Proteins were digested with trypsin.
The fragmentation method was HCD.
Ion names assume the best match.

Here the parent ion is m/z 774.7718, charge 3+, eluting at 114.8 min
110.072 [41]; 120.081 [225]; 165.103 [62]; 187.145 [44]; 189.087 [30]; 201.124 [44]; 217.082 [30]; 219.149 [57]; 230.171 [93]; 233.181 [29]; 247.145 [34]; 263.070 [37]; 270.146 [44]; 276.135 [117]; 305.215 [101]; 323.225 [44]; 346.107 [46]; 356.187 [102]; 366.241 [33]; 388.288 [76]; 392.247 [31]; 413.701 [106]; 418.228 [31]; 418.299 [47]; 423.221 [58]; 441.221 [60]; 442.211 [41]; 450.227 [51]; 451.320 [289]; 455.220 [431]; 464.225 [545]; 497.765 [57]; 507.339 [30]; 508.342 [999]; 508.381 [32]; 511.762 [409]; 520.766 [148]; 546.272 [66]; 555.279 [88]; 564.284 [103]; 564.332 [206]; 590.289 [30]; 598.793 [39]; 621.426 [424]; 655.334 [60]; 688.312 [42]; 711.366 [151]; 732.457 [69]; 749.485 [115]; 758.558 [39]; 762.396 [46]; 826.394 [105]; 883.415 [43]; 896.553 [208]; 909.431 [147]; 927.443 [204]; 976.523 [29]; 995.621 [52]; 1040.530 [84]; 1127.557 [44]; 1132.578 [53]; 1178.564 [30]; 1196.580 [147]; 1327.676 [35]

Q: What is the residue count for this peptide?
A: The peptide has 16 residues.

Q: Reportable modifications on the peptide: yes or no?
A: Modified: yes (a TMTpro tag on the N-terminus, oxidation on M4 and a TMTpro tag on K16).

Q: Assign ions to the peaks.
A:
- 451.32: y1 +K(tmtpro)
- 508.34: y2 +G
- 621.43: y3 +L
- 749.49: y4 +Q
- 896.55: y5 +F
- 995.62: y6 +V
- 392.25: b1 +(tmtpro)-S
- 564.33: b3 +TA
- 711.37: b4 +M(ox)
- 826.39: b5 +D
- 927.44: b6 +T
- 1040.53: b7 +L
- 1127.56: b8 +S
- 1327.68: b10 +SL
- 732.46: y4-NH3
- 762.40: b5-CH4SO
- 909.43: b6-H2O
- 976.52: b7-CH4SO
- 1196.58: b9-H2O
- 189.09: internal DT-CO
- 201.12: internal LS
- 217.08: internal DT
- 219.15: internal VF-CO
- 247.15: internal VF
- 263.07: internal M(ox)D
- 276.14: internal FQ
- 120.08: Imm-F
- 305.22: intact tag

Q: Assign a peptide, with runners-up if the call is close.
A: (tmtpro)-STAM(ox)DTLSSLVFQLGK(tmtpro) (confidence 99%)

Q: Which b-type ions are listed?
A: b1, b3, b4, b5, b6, b7, b8 and b10.

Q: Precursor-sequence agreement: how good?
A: Against the calculated m/z of 774.7672, the error is +5.9 ppm.